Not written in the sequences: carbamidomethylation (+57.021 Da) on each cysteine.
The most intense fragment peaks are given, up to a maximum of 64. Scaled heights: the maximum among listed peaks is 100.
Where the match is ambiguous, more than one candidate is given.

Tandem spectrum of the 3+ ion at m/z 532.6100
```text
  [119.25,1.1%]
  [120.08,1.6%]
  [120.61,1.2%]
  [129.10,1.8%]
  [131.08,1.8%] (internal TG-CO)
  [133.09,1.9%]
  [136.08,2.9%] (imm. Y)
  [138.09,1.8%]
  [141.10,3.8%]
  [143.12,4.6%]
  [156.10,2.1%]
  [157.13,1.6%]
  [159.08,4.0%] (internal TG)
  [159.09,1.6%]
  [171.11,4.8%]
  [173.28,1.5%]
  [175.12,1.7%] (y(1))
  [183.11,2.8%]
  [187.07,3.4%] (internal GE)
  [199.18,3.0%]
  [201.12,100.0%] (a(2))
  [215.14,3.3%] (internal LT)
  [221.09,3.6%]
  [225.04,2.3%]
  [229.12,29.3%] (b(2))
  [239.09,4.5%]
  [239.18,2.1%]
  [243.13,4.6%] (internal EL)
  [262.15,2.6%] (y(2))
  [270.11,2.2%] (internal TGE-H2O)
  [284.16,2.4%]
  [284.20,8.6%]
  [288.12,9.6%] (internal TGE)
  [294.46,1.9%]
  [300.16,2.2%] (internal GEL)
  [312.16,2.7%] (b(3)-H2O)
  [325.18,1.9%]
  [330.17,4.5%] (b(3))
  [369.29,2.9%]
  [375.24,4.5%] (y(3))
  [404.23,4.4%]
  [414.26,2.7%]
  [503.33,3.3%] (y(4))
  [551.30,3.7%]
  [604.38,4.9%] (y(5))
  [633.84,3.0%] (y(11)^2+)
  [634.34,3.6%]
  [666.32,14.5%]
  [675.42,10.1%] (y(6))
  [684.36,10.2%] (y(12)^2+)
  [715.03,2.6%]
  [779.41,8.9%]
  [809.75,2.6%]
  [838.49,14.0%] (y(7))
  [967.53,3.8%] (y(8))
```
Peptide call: DLTGELEYATKISR, probability 90%
Calculated mass: 1594.8203 Da
Explained intensity: 68%
Bonds covered: 10 of 13
Protein match: PITH domain-containing protein 1 (PITHD1, Q9GZP4)
Position in protein: 132-145

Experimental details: This sample is of Homo sapiens origin. Enzyme: trypsin. The method of fragmentation was HCD.